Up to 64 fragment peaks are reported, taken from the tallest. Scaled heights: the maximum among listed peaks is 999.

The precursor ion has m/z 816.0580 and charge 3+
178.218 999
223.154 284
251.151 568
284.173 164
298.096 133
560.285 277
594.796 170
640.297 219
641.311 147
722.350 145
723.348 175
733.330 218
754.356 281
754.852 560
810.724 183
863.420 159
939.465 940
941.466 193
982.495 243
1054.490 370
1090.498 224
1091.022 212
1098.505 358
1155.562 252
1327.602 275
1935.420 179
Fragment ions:
| m/z | ion |
|---|---|
| 284.173 | y2 |
| 939.465 | y7 |
| 1054.490 | y8 |
| 1327.602 | y10 |
| 1098.505 | y17 2+ |
| 251.151 | b2 |
| 722.350 | b6 |
| 982.495 | b8 |
| 560.285 | b9 2+ |
| 640.297 | b10 2+ |
| 754.356 | b12 2+ |
| 223.154 | a2 |
| 298.096 | internal HC(+57.02) |
Ranked matches:
1. HLNEIDLFHC(+57.02)IDPNDSK(+114.04)HK | 90%
Modifications: carbamidomethylation on C10 and a diglycine remnant of ubiquitin on K17 | Backbone bonds with an ion: 8 of 18 | Precursor neutral mass: 2445.152 Da

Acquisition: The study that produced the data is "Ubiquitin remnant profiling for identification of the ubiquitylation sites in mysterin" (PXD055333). Source organism: Homo sapiens. Sample details: strain: HEK293T; material: cells; genotype: mysterin RZ finger mutant (H4509A) overexpression; extract: K-ε-GG ubiquitin remnant peptide enrichment. The proteins were cleaved with trypsin. Recorded with HCD fragmentation (instrument: Orbitrap Fusion Lumos).